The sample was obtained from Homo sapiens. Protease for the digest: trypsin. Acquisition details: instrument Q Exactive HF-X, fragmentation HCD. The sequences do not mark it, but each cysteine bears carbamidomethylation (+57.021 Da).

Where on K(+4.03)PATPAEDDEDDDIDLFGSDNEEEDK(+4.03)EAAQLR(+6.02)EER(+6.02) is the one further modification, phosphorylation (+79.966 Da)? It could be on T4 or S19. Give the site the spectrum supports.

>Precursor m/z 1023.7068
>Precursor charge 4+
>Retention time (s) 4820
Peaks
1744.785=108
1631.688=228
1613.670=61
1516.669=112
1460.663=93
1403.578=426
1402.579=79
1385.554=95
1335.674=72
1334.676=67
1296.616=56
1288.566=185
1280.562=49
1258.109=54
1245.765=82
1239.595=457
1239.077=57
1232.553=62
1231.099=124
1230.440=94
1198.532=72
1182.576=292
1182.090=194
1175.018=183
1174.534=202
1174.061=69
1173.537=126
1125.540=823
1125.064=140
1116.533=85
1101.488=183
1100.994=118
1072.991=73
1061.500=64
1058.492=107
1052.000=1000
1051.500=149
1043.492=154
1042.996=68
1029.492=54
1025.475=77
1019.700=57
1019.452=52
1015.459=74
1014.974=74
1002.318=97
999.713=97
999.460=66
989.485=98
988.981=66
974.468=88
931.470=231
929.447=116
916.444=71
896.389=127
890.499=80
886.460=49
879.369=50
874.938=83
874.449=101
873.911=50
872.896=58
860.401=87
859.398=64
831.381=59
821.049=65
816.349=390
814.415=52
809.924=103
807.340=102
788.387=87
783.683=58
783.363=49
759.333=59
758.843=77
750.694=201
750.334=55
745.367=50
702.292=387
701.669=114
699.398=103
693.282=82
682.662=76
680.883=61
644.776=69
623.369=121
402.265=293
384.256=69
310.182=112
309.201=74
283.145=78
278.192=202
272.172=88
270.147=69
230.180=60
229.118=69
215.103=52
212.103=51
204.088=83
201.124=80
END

K(+4.03)PATPAEDDEDDDIDLFGS(+79.97)DNEEEDK(+4.03)EAAQLR(+6.02)EER(+6.02), modified at S19. The site that agrees with b13++ at 702.292, b15++ at 816.349 and b13 at 1403.578 is S19 and not T4.

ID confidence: almost certain
Fragment annotation: 201.124 is y4+++, 229.118 is internal DI, 230.180 is b2, 270.147 is internal PAT, 310.182 is y2, 384.256 is b4-H2O, 402.265 is b4, 623.369 is y10++, 644.776 is b12++, 680.883 is y11++, 693.282 is b13-H2O++, 699.398 is b7, 702.292 is b13++, 750.334 is b14-NH3++, 758.843 is b14++, 783.363 is y19+++, 807.340 is b15-H2O++, 809.924 is y13++, 814.415 is b8, 816.349 is b15++, 821.049 is y20+++, 859.398 is y21+++, 872.896 is b16++, 874.449 is y14++, 929.447 is b9, 931.470 is y15++, 988.981 is y16++, 989.485 is y16++ isotope, 1019.452 is prec-NH3++++, 1019.700 is prec-NH3++++ isotope, 1052.000 is y18-H3PO4++, 1058.492 is b10, 1100.994 is y18++, 1101.488 is y18++ isotope, 1125.540 is y19-H3PO4++, 1173.537 is b11, 1174.534 is y19++, 1182.090 is y20-H3PO4++, 1239.595 is y21-H3PO4++, 1288.566 is b12, 1385.554 is b13-H2O, 1403.578 is b13, 1516.669 is b14, 1613.670 is b15-H2O, 1631.688 is b15, 1744.785 is b16